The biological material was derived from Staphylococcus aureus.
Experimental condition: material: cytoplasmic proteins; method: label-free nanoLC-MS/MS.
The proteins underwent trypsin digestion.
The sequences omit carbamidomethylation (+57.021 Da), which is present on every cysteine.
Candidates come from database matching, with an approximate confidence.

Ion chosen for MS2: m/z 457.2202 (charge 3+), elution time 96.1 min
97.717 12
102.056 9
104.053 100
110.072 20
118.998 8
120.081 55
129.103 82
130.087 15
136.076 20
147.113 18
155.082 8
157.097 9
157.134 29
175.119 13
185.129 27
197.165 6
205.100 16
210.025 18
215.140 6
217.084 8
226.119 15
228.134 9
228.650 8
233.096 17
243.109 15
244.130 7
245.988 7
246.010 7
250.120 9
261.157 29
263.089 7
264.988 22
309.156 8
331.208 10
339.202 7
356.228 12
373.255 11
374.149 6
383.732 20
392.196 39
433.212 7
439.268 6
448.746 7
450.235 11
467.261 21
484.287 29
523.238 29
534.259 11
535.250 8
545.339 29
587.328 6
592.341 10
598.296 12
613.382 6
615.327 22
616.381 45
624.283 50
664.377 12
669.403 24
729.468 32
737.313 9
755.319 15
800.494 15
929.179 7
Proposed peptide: KINQMMTMMNK
Posterior probability: 99%
Formula: C55H100N16O16S4; Backbone bonds with an ion: 8 of 10; Source protein: UPF0154 protein SAV1343 (SAV1343, P67290); Residues: 59-69; Species: Staphylococcus aureus; Measured neutral mass: 1368.639 Da; Stretches of unproven order: K1-N3
Ion assignments:
104.053: immonium M
129.103: y(1)-H2O
624.283: y(5)
392.196: y(3)
484.287: b(4)
261.157: y(2)
523.238: y(4)
615.327: b(5)
467.261: b(4)-NH3
147.113: y(1)
755.319: y(6)
130.087: y(1)-NH3
598.296: b(5)-NH3
356.228: b(3)
737.313: y(6)-H2O
244.130: y(2)-NH3
339.202: b(3)-NH3
587.328: a(5)
374.149: int. NQM